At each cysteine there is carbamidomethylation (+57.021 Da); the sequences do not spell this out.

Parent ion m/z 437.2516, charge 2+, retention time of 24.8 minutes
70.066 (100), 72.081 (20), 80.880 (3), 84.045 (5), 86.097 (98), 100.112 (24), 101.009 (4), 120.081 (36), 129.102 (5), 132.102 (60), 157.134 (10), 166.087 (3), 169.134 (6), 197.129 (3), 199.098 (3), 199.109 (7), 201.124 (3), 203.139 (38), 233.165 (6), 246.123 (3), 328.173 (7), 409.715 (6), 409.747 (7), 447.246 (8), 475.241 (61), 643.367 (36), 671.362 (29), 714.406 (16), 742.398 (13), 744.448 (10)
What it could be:
* RNGFPVAL | good
Mods: none
Mass error: +2.1 ppm
Share of listed intensity explained: 84%
Source protein: Myeloperoxidase (MPO, P05164)
Protein positions: 219-226
Precursor neutral mass: 872.489 Da
Cleavage: one end was not made by the enzyme
Residues the ladder does not order: R1-G3, P5-V6
Annotation: Imm-P = 70.07, Imm-V = 72.08, Imm-L/I = 86.10, Imm-F = 120.08, y1 = 132.10, internal PV-CO = 169.13, internal PV = 197.13, y2 = 203.14, b3 = 328.17, a4 = 447.25, b4 = 475.24, a6 = 643.37, b6 = 671.36, a7 = 714.41, b7 = 742.40

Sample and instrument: Taxon: Homo sapiens. Sample details: material: neutrophil extracellular trap proteins (nuclease-released); treatment: PMA (phorbol 12-myristate 13-acetate); dose: 50 nM; time: 4 h stimulation; medium: RPMI 1640 with 2% human AB serum. Digestion protease: trypsin. MS instrument: Q Exactive.